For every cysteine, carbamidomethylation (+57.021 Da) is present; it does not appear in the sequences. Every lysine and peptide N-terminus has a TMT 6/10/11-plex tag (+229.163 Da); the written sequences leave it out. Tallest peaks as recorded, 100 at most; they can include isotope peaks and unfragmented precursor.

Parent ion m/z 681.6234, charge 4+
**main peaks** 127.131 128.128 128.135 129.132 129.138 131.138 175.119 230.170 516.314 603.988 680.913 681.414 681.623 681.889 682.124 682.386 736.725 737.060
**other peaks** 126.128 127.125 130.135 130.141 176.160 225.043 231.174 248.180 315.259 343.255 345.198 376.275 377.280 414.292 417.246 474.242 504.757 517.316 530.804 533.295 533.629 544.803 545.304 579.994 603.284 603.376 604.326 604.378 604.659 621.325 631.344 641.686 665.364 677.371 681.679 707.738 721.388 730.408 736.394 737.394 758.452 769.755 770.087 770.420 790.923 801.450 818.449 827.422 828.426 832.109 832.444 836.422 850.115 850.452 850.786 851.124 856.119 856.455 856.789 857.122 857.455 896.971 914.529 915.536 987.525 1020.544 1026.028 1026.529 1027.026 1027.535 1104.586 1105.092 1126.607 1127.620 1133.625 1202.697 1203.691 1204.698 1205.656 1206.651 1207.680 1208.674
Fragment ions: 175.119 is y1, 417.246 is y3, 516.314 is y4, 631.344 is y5, 730.408 is y6, 801.450 is y7, 914.529 is y8, 1126.607 is y10, 818.449 is y14²⁺, 707.738 is y16³⁺, 345.198 is b1, 474.242 is b2, 603.284 is b3, 544.803 is b5²⁺, 721.388 is b8²⁺, 533.295 is b9³⁺, 603.988 is b11³⁺, 641.686 is b12³⁺, 665.364 is b13³⁺, 1104.586 is b15²⁺, 736.725 is b15³⁺, 769.755 is b16³⁺, 790.923 is b9-NH3²⁺, 896.971 is b11-NH3²⁺, 677.371 is p-NH3⁴⁺, 681.623 is p⁴⁺, 230.170 is whole tag, 126.128 is reporter, 127.125 is reporter, 127.131 is reporter, 128.128 is reporter, 128.135 is reporter, 129.132 is reporter, 129.138 is reporter, 130.135 is reporter, 130.141 is reporter, 131.138 is reporter, 231.174 is whole tag+i, 517.316 is y4+i, 533.629 is b9³⁺+i, 545.304 is b5²⁺+i, 604.326 is b11³⁺+i, 604.659 is b11³⁺+2i, 737.060 is b15³⁺+i, 737.394 is b15³⁺+2i, 770.087 is b16³⁺+i, 770.420 is b16³⁺+2i, 915.536 is y8+i, 1105.092 is b15²⁺+i, 1127.620 is y10+i
Suggested sequence: DEEQKPQQRPDLAVDVLER (99%)
Modified residues: only the fixed ones; Formula: C111[13C]8H197N31[15N]2O39; Monoisotopic mass: 2722.4656 Da; Intensity explained: 53%; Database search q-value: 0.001; From protein: Leukocyte-associated immunoglobulin-like receptor 1 (LAIR1, Q6GTX8); Protein's organism: Homo sapiens

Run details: The sample was taken from Homo sapiens. The sample: material: lung tissue; clinical group: never-smoker lung adenocarcinoma without EGFR or ALK alteration; extract: tryptic peptides, high-pH reversed-phase fraction, global proteome; fraction: 14. The proteins were cleaved with trypsin. The fragmentation method was HCD, and the measurements were made on Q Exactive.